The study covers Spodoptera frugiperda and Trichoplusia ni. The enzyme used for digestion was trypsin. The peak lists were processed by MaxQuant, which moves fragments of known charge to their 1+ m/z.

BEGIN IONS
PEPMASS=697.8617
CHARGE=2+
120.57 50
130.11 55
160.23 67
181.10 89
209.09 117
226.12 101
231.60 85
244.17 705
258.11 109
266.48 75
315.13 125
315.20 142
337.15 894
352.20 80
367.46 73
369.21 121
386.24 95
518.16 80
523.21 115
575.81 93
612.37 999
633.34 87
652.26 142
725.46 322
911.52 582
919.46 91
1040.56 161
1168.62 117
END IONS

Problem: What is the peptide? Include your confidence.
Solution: EPQEGELPSLAPK - secure, 99%

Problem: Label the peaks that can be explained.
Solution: b2-18 = 209.09, internal-PQ = 226.12, y2 = 244.17, internal-QE = 258.11, internal-QEG = 315.13, y3 = 315.20, b3-18 = 337.15, internal-PSLA = 369.21, b5-18 = 523.21, y11-18^2 = 575.81, y6 = 612.37, y12^2 = 633.34, b6-18 = 652.26, y7 = 725.46, y9 = 911.52, y10 = 1040.56, y11 = 1168.62